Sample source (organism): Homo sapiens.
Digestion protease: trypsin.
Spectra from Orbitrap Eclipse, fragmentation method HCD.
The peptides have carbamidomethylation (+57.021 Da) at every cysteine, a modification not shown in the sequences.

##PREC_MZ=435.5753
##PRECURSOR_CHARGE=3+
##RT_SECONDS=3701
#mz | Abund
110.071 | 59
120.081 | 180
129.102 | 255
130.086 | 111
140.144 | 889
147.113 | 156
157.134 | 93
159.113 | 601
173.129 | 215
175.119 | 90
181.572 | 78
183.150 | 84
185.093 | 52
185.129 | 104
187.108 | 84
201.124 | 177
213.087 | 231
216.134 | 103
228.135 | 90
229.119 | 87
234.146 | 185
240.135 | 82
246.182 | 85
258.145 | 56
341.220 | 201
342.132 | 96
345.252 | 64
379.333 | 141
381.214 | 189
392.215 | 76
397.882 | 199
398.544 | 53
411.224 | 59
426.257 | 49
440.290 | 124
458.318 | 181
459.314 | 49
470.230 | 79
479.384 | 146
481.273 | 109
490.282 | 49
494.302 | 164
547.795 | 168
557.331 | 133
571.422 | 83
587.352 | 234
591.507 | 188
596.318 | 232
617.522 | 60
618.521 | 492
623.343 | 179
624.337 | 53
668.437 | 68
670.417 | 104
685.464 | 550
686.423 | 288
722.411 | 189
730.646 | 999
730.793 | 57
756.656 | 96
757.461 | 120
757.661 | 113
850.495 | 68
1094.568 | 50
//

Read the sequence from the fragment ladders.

The precursor ion at m/z 435.5753 carries charge 3+, so its neutral mass is 1303.704 Da.

y ladder, read from the C-terminal end, beginning with water plus a proton (19.018):
y1 147.113: +128.095 = K
y2 234.146: +87.033 = S
y3 381.214: +147.068 = F
y4 494.302: +113.088 = L/I
y5 623.343: +129.041 = E
y6 722.411: +99.068 = V
y7 850.495: +128.084 = K
y9 1094.568: +244.073 = possibly D + E, or M(+15.99) + P (order not shown)
Remaining mass between the last y ion and MH+: 210.14 = possibly L/I + P (order not shown)

Putting the steps together: [210.14][244.073]KVELFSK. This is not a full sequence. Read L as L or I.

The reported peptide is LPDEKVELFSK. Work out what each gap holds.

LP weighs 210.137, for the gap of 210.14.
DE weighs 244.070, for the gap of 244.073.
Peptide mass: 1303.702 Da (calculated).

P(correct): 99%
Peak labels:
120.081,F immonium
129.102,y1-H2O
130.086,y1-NH3
147.113,y1
183.150,a2
216.134,y2-H2O
234.146,y2
342.132,int PDE
381.214,y3
397.882,y10³⁺
470.230,int PDEK
481.273,y8-H2O²⁺
490.282,y8²⁺
494.302,y4
547.795,y9²⁺
596.318,y10²⁺
623.343,y5
722.411,y6
850.495,y7
1094.568,y9